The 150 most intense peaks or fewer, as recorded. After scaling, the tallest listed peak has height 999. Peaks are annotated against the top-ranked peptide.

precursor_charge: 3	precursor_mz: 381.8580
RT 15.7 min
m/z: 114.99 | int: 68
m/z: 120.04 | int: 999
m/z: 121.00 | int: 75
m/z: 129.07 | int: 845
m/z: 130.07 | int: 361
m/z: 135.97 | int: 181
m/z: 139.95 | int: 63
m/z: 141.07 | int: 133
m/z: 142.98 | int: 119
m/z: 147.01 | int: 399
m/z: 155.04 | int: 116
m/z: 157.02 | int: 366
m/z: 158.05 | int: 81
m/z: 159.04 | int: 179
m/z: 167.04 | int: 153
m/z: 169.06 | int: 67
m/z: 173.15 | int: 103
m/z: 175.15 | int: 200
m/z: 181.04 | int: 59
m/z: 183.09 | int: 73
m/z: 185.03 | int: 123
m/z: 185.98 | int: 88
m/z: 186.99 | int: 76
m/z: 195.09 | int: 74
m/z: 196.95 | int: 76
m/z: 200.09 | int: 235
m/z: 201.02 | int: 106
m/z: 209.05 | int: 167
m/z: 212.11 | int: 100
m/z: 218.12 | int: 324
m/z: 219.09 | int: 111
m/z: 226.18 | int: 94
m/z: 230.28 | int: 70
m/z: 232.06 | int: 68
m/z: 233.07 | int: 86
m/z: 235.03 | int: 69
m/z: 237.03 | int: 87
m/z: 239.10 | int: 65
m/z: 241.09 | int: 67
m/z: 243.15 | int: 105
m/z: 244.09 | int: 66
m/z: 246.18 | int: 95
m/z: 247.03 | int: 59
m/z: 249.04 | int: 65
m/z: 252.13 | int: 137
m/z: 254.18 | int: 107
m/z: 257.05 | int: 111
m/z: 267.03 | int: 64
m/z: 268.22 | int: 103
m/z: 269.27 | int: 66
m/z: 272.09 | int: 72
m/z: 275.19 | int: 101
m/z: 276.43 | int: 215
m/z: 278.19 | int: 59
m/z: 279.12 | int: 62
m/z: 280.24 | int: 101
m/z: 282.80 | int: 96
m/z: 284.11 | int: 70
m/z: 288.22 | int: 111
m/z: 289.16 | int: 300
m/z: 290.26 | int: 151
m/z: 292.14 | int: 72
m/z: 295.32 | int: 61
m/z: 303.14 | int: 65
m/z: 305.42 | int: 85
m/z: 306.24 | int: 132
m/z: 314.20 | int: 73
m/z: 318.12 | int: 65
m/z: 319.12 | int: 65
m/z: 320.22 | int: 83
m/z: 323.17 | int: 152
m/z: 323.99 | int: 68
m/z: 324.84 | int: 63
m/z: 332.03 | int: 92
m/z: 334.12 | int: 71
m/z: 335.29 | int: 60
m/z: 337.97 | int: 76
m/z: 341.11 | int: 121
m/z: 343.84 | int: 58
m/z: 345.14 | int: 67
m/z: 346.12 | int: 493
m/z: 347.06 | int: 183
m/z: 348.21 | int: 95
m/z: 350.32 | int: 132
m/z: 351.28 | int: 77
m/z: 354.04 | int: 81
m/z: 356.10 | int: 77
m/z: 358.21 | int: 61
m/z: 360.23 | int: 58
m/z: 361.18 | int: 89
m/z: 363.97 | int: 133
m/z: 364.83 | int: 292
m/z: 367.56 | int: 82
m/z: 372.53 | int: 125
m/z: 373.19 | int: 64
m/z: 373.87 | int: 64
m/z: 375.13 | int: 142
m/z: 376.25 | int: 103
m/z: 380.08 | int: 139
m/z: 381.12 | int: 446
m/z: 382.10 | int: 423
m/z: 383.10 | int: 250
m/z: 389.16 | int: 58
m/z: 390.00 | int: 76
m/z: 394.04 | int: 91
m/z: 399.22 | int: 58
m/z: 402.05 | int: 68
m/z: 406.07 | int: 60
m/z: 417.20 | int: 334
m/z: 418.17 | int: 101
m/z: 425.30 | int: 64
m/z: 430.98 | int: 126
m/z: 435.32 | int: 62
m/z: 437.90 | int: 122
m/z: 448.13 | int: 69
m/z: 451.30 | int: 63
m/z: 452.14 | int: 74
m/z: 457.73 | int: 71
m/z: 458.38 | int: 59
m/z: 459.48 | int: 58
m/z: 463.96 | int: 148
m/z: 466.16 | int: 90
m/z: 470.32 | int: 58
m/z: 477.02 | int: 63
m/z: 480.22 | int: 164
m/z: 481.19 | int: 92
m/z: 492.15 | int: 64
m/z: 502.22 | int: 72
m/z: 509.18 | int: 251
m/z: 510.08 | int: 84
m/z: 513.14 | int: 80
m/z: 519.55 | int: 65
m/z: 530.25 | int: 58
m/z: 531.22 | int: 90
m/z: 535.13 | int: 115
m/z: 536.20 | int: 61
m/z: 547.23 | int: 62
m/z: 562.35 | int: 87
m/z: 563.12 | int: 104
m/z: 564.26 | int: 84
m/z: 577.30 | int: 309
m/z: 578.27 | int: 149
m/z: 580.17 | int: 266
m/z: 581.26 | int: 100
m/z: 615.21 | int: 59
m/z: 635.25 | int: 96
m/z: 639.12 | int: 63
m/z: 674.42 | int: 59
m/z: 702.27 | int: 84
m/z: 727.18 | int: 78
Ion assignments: 120.04 -> F immonium, 129.07 -> y1-H2O, 147.01 -> y1, 209.05 -> y5^2+, 218.12 -> y2, 282.80 -> y6^2+, 289.16 -> y3, 323.17 -> b3, 346.12 -> y4, 417.20 -> y5, 418.17 -> y5 M+1, 509.18 -> b4, 510.08 -> b4 M+1, 580.17 -> b5, 581.26 -> b5 M+1, 635.25 -> y7, 727.18 -> b6
Best hit: ANHE(cam)AFAGAAK - favoured / ANH(cam)EAFAGAAK - outside chance

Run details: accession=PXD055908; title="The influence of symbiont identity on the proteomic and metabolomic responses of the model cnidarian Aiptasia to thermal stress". In terms of species, the sample is from Exaiptasia diaphana. Sample conditions: material: host tissue fraction (symbionts removed). Proteins were digested with trypsin. Fragmentation: HCD; instrument: Orbitrap Fusion Lumos. MS2 resolution: low (0.5 m/z tolerance).